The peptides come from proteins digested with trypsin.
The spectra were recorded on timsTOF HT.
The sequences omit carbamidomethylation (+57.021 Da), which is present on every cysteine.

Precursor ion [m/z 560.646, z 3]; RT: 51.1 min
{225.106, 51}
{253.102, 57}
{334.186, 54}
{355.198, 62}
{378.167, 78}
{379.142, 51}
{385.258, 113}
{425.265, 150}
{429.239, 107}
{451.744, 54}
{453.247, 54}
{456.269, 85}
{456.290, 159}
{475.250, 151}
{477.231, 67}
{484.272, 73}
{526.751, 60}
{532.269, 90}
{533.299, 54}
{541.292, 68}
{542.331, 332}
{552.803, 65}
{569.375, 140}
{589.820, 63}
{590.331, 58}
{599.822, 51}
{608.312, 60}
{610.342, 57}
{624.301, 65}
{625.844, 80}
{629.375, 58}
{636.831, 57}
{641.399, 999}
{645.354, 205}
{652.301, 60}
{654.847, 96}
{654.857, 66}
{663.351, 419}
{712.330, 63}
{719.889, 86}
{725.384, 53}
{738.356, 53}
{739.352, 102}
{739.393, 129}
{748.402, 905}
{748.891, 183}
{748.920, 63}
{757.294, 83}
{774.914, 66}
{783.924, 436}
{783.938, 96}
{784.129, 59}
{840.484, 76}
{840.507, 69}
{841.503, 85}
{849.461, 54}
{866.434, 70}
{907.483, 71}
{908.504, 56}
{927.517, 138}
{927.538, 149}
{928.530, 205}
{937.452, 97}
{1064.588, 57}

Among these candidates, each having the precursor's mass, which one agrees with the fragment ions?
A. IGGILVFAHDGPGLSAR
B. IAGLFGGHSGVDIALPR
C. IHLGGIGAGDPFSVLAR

(B)
The b and y ion matches total 1 for A, 11 for B and 1 for C.

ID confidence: 99%
Annotation: 385.258 y_3 | 456.290 y_4 | 569.375 y_5 | 840.484 y_8 | 927.517 y_9 | 1064.588 y_10 | 589.820 y_12++ | 663.351 y_13++ | 719.889 y_14++ | 748.402 y_15++ | 783.924 y_16++ | 334.186 y_6-NH3++ | 552.803 y_11-NH3++ | 654.847 y_13-NH3++ | 739.393 y_15-H2O++ | 774.914 y_16-H2O++